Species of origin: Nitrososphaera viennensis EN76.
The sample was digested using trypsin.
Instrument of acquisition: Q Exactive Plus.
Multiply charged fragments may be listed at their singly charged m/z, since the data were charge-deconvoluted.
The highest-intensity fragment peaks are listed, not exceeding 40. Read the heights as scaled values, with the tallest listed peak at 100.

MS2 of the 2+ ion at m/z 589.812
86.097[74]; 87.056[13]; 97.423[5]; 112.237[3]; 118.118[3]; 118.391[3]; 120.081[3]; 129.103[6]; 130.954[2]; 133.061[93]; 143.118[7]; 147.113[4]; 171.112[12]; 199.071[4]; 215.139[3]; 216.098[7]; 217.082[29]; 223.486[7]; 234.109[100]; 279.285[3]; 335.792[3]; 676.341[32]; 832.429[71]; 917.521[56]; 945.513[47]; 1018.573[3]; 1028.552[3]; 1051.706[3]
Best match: VRTFGDVGITN
Confidence: 0.90
Formula: C51H83N15O17
Theoretical neutral mass: 1177.6091 Da
Share of listed intensity explained: 92%
Bond coverage: 4 of 10
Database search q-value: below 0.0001
From protein: DNA primase DnaG (dnaG, A0A060HGP2)
Position in protein: 448-458
Protein's organism: Nitrososphaera viennensis
Residues whose order the peaks leave open: V1-D6, V7-G8
Explained peaks: y1 at 133.061 | y2 at 234.109 | b6 at 676.341 | b8 at 832.429 | b9 at 945.513 | y2-H2O at 216.098 | y2-NH3 at 217.082 | b10-H2O at 1028.552 | a9 at 917.521 | GI-CO internal at 143.118 | GI internal at 171.112 | IT internal at 215.139 | Imm-L/I at 86.097 | Imm-N at 87.056 | Imm-F at 120.081